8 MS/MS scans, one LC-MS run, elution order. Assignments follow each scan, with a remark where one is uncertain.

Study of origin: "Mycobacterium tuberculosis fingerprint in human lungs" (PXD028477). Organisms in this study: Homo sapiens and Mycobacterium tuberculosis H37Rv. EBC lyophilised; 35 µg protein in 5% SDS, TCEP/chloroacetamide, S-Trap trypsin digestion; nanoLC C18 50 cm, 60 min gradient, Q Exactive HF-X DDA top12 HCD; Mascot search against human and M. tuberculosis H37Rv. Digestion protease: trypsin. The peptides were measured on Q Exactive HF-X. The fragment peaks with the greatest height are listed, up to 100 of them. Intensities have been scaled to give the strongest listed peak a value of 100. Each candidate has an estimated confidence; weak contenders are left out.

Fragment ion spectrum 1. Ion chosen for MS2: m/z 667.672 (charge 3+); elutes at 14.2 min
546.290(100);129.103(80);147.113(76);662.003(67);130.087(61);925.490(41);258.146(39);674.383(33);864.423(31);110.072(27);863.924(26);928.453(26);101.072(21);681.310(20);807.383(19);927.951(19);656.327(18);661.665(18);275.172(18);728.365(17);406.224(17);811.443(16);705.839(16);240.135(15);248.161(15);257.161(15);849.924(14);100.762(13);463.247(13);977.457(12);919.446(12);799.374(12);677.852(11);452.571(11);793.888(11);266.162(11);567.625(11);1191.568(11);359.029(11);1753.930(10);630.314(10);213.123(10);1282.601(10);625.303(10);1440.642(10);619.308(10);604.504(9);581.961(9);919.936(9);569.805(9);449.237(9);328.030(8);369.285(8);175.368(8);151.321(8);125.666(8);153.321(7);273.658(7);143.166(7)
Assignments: none made
Candidate: unassigned

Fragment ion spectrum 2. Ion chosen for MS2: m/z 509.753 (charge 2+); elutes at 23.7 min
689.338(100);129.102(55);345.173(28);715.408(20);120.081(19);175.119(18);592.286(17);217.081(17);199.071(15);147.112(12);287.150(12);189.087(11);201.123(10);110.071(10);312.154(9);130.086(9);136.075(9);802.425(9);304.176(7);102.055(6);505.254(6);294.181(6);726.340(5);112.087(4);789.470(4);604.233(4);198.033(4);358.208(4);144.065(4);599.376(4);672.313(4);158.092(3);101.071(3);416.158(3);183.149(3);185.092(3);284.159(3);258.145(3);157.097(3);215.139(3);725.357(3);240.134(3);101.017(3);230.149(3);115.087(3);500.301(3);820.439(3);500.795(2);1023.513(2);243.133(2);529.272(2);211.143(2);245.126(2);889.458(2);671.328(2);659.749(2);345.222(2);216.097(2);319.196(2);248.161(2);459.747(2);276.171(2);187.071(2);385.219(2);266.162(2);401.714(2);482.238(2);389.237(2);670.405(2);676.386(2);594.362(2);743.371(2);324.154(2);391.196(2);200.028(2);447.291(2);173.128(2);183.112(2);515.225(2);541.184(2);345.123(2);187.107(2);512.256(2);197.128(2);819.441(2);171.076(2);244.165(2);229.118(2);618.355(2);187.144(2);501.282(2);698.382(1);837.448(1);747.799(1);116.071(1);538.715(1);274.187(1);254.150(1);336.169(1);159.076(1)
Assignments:
689.338 → y6
345.173 → y6(2+)
175.119 → y1
592.286 → y5
217.081 → b2
199.071 → b2-H2O
189.087 → a2
312.154 → b3-H2O
802.425 → y7
505.254 → y4
112.087 → immonium R-NH3
672.313 → y6-NH3
158.092 → y1-NH3
416.158 → internal PSC[+57.0215]A
183.149 → internal LP-CO
185.092 → internal PS
157.097 → internal PS-CO
215.139 → internal TL
211.143 → internal LP
671.328 → y6-H2O
345.222 → y3
401.714 → y7(2+)
515.225 → internal PSC[+57.0215]AV
345.123 → internal PSC[+57.0215]
197.128 → internal TL-H2O
187.144 → internal TL-CO
274.187 → y2
336.169 → y6-H2O(2+)
Candidate: DTLPSC[+57.0215]AVR
Match confidence: 98%
Intensity explained: 47%
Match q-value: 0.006

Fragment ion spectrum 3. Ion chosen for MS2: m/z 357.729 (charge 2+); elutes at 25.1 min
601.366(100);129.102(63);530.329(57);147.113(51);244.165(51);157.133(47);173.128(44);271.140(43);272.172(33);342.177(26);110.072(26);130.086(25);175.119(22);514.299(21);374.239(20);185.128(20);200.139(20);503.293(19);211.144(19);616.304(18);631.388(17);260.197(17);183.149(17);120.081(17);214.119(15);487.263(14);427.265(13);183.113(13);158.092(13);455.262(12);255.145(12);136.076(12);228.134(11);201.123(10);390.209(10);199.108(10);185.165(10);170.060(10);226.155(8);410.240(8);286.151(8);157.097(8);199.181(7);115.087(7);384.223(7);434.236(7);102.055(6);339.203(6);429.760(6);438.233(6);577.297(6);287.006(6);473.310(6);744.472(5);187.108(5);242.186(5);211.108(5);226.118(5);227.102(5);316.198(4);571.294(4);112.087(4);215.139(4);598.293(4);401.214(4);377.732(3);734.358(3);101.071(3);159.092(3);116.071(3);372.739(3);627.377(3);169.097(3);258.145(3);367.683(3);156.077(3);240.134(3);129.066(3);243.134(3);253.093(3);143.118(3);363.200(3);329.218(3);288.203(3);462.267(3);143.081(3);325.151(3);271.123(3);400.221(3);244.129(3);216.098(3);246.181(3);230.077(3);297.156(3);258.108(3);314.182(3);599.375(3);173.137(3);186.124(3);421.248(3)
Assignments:
601.366 → y6
129.102 → y1-H2O
530.329 → y5
147.113 → y1
157.133 → a2
271.140 → internal GVN
342.177 → internal AGVN
130.086 → y1-NH3
374.239 → y3
185.128 → b2
260.197 → y2
427.265 → a5
455.262 → b5
228.134 → internal AGV
384.223 → internal GVNI
438.233 → b5-NH3
473.310 → y4
242.186 → y2-H2O
Candidate: IAGVNIK
Match confidence: 90%
Intensity explained: 44%
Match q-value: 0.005

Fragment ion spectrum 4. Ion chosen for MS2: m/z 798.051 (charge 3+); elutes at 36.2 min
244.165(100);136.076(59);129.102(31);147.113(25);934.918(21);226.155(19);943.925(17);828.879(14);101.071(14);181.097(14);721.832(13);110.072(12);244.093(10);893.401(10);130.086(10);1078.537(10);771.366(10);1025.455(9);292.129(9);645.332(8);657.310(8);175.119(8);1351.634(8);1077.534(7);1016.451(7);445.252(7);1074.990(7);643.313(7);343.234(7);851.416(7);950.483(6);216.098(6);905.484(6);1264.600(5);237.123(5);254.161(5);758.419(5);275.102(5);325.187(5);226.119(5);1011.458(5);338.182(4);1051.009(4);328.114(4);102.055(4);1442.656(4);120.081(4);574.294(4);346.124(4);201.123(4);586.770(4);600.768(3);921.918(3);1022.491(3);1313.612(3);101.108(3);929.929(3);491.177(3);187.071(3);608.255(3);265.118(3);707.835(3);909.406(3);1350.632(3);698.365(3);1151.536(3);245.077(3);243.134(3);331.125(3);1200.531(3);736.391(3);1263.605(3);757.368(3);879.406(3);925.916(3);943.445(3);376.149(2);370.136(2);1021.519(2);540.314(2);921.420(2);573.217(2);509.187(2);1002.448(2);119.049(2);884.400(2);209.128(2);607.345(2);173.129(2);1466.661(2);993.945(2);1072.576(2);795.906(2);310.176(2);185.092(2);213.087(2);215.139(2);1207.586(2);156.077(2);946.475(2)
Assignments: none made
Candidate: no reliable match

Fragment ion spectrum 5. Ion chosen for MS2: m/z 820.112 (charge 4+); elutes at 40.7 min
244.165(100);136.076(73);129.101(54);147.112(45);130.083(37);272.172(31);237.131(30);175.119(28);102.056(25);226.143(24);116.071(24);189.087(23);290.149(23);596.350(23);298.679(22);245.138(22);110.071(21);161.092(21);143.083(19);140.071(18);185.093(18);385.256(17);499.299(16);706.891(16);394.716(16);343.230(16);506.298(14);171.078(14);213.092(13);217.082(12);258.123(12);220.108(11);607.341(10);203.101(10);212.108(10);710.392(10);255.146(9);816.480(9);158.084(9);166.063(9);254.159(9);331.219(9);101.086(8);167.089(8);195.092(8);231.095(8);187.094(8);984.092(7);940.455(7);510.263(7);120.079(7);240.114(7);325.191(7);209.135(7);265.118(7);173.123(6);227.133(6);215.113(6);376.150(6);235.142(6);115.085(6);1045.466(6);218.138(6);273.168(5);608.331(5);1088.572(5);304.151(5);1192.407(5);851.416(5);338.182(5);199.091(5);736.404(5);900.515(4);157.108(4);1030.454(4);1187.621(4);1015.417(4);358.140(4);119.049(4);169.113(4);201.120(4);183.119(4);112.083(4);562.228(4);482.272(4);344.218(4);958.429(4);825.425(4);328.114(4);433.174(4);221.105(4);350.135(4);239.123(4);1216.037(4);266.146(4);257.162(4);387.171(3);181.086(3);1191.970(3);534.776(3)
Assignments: none made
Candidate: no confident match

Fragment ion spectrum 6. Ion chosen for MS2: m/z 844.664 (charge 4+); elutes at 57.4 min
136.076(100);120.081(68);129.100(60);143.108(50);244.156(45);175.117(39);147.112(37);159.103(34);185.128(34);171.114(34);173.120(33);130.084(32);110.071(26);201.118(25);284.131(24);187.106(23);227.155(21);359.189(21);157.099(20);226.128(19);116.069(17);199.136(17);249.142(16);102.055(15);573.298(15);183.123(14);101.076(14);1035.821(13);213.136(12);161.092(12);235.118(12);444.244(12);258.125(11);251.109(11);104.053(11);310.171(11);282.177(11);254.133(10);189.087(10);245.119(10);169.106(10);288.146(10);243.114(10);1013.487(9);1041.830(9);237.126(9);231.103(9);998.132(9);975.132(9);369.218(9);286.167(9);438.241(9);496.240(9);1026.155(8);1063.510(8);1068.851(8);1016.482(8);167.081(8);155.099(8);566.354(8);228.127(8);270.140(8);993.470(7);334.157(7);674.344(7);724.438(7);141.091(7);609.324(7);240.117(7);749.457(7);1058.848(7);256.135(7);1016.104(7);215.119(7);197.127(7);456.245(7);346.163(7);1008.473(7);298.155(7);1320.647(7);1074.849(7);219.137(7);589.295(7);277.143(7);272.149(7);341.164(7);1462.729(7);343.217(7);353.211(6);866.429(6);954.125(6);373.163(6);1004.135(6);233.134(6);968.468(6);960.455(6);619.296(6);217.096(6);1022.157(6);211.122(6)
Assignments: none made
Candidate: none found

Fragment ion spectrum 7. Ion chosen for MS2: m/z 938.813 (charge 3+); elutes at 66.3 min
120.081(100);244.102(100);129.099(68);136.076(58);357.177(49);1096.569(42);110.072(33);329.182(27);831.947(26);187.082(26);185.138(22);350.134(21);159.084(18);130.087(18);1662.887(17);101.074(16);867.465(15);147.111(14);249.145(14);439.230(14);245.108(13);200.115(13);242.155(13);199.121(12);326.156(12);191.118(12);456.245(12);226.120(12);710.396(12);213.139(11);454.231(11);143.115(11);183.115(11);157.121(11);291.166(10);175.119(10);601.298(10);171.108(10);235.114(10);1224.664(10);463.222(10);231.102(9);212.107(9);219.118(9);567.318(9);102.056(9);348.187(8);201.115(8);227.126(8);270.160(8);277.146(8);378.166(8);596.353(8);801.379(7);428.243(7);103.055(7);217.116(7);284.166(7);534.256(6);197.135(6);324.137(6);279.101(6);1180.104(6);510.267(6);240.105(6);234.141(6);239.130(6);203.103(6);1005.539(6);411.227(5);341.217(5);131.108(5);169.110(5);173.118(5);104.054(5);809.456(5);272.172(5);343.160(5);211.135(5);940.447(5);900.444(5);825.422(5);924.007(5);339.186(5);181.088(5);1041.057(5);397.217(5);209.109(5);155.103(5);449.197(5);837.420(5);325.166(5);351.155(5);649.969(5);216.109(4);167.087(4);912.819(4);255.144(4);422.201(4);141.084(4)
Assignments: none made
Candidate: no confident match

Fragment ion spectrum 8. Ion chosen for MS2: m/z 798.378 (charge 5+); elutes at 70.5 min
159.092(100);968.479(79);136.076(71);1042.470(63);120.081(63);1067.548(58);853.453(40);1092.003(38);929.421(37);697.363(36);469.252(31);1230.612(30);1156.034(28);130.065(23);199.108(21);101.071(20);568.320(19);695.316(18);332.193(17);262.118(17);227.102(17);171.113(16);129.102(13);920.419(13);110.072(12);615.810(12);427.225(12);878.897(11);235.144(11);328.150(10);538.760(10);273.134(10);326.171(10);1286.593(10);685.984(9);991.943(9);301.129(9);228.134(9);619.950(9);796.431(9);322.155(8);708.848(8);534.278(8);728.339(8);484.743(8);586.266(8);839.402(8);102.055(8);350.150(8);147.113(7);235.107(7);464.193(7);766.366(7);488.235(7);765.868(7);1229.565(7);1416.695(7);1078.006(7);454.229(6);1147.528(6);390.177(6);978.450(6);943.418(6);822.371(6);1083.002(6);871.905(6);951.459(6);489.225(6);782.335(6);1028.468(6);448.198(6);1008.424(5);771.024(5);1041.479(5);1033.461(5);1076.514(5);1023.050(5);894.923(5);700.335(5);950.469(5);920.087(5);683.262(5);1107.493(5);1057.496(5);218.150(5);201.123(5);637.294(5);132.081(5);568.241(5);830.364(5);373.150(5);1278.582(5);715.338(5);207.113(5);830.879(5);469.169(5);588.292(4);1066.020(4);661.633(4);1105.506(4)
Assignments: none made
Candidate: none found